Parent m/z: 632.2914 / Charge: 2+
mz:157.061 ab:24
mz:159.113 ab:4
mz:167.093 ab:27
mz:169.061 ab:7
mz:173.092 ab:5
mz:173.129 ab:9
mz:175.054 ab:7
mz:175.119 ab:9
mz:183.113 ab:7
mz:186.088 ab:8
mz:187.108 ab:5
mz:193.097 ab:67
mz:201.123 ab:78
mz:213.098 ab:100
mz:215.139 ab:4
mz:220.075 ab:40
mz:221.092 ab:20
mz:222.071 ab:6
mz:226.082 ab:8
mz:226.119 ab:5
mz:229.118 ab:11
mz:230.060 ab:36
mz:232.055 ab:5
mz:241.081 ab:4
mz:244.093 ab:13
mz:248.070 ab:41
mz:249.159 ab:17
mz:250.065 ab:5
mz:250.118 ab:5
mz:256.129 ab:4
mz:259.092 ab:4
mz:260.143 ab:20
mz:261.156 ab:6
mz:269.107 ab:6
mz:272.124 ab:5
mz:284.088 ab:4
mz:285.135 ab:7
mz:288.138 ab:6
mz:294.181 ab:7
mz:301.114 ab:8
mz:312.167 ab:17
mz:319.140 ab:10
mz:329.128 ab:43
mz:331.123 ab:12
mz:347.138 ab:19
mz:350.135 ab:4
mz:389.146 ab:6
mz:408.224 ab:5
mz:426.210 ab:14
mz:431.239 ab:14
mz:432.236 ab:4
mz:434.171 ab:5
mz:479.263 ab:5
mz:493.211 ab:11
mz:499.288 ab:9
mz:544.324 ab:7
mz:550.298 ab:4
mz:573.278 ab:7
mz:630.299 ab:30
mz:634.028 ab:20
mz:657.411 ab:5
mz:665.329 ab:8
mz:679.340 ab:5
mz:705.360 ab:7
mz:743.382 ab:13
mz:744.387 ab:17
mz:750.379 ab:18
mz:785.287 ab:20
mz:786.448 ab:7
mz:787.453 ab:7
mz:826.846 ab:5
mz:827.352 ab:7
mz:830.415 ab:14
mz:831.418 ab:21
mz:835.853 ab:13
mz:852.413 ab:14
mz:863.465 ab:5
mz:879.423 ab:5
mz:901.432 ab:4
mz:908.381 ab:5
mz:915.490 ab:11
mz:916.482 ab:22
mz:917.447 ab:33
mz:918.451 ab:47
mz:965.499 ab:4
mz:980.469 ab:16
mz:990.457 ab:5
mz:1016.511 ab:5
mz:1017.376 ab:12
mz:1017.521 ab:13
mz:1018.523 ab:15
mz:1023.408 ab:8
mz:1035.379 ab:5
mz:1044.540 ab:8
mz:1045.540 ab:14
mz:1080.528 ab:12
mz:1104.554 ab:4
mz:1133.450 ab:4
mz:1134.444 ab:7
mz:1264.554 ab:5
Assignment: C(+57.02)SVSSLGFNVH(+57.02), 90%
Modifications: carbamidomethylation on C1 and carbamidomethylation on H11
Molecular formula: C53H82N16O18S
Precursor mass error: -2.5 ppm
Backbone bonds with an ion: 9 of 10
Precursor neutral mass: 1262.568 Da
What each peak is: {"y1": 213.098, "y2": 312.167, "y3": 426.210, "y4": 573.278, "y5": 630.299, "y6": 743.382, "y7": 830.415, "y8": 917.447, "y9": 1016.511, "b2": 248.070, "b3": 347.138, "b4": 434.171, "b2-H2O": 230.060, "b3-H2O": 329.128, "a2": 220.075, "a3": 319.140}

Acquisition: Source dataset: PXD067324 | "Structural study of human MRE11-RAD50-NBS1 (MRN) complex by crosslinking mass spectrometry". The sample comes from Homo sapiens. Digestion was done with trypsin. The data come from Orbitrap Exploris 480. Charge deconvolution was applied to those fragments whose charge was readable.